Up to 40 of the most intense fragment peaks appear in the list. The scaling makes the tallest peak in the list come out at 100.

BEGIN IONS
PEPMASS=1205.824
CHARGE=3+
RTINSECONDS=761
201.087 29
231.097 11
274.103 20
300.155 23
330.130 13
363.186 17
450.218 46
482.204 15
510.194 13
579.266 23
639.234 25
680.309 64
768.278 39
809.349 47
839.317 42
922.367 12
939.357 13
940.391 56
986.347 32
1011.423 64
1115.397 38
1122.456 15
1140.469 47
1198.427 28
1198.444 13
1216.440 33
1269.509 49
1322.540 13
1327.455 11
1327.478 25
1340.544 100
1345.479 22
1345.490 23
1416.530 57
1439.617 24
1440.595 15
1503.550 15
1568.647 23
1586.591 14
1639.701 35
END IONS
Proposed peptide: AEDGHEEAM[+15.9949]ETEASTSGEVAEVAEEAMETESSEK (99%)
Chemical formula: C142H223N37O69S2
Theoretical neutral mass: 3614.4520 Da
Share of listed intensity explained: 94%
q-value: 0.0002
Precursor neutral mass: 3614.450 Da
Order taken from the database: A1-E2, D3-H5, T15-E18, S32-K34
Peak assignments: 363.186 y3, 450.218 y4, 579.266 y5, 680.309 y6, 809.349 y7, 940.391 y8, 1011.423 y9, 1140.469 y10, 1269.509 y11, 1340.544 y12, 1439.617 y13, 1568.647 y14, 1639.701 y15, 201.087 b2, 510.194 b5, 639.234 b6, 768.278 b7, 839.317 b8, 986.347 b9, 1115.397 b10, 1216.440 b11, 1345.490 b12, 1416.530 b13, 1503.550 b14, 939.357 b18++, 922.367 y8-H2O, 1122.456 y10-H2O, 1322.540 y12-H2O, 1198.427 b11-H2O, 1327.478 b12-H2O, 1586.591 b15-H2O, 231.097 int. ET, 274.103 int. SGE, 300.155 int. EVA, 330.130 int. EEA

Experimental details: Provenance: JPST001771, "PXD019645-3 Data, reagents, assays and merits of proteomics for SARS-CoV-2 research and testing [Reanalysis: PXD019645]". Experimental condition: material: cells. Cleaved with trypsin. Tandem mass spectra were obtained on Orbitrap Fusion Lumos.